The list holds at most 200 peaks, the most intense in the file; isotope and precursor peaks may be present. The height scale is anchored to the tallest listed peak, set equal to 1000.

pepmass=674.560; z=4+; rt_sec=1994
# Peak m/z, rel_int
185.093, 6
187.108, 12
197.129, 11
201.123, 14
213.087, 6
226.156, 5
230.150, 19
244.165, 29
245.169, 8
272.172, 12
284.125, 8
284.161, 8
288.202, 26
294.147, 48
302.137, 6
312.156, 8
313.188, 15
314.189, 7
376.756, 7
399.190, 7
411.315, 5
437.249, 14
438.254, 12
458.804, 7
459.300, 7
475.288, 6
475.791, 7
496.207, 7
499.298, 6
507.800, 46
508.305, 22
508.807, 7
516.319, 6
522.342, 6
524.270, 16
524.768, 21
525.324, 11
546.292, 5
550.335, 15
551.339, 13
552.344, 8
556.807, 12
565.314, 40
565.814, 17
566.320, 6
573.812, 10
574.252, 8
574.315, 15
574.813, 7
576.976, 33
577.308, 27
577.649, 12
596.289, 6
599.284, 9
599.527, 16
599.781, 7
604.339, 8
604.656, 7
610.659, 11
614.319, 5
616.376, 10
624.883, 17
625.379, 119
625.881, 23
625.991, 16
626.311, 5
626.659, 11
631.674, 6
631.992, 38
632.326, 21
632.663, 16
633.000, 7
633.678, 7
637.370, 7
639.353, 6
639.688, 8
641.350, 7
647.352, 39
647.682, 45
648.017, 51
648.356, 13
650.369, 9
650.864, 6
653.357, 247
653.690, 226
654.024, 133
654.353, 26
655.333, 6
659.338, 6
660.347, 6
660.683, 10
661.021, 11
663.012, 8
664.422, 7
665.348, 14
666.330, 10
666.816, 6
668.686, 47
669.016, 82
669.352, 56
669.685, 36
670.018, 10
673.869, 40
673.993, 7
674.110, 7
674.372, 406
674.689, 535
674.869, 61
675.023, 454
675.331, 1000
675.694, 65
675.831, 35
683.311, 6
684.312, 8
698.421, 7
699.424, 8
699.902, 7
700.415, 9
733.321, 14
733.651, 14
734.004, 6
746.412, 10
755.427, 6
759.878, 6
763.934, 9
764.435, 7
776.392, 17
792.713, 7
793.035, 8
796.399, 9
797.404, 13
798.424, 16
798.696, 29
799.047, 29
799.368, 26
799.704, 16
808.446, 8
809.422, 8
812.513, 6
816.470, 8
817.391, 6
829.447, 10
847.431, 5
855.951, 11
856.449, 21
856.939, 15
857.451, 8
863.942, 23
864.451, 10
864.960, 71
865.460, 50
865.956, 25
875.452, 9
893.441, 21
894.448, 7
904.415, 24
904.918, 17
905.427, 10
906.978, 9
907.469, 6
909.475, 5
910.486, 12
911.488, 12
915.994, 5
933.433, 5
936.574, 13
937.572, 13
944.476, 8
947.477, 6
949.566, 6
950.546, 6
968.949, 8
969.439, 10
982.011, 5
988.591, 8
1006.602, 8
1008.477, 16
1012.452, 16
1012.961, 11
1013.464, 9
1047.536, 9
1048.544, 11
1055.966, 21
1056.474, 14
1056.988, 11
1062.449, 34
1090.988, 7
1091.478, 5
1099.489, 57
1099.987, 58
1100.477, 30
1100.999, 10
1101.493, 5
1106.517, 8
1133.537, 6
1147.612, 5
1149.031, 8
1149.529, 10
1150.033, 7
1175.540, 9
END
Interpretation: VSDPVSSSESSDQEKEEEAATERAK - highly likely
PTMs: none
Calculated mass: 2694.2104 Da
Explained intensity: 8%
Bond coverage: 14 of 24
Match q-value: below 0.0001
From protein: Treacle protein (Tcof1, O08784)
Location: 78-102
Observed mass: 2694.211 Da
Order not shown by the fragments: V1-S2, Q13-K15, T21-K25
Explained peaks:
187.108 b2
201.123 y2-NH3
284.125 b3-H2O
302.137 b3
399.190 b4
604.339 y5
733.321 y20(3+)
733.651 y20(3+) isotope
746.412 y7
759.878 y13(2+)
798.696 y22(3+)
817.391 y14(2+)
875.452 y8
904.415 y16(2+)
904.918 y16(2+) isotope
905.427 y16(2+) 2nd isotope
968.949 y17(2+)
1012.452 y18(2+)
1012.961 y18(2+) isotope
1013.464 y18(2+) 2nd isotope
1055.966 y19(2+)
1056.474 y19(2+) isotope
1062.449 b11
1090.988 y20-NH3(2+)
1099.489 y20(2+)
1099.987 y20(2+) isotope
1133.537 y10
1149.031 y21(2+)
1149.529 y21(2+) isotope
1150.033 y21(2+) 2nd isotope

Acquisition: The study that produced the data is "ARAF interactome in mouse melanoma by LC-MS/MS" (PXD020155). Source organism: Mus musculus. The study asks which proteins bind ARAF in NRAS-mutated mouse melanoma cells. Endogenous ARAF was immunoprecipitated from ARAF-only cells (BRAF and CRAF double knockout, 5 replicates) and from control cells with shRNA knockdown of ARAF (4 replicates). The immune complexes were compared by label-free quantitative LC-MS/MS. The sample: strain: NRAS-mutated mouse melanoma cells; material: cultured melanoma cells; medium: HAM F-12 with 10% fetal bovine serum; extract: anti-ARAF immunoprecipitation, on-bead tryptic digest. The digestion used trypsin. Fragmentation was carried out by HCD, with Q Exactive HF-X as the instrument.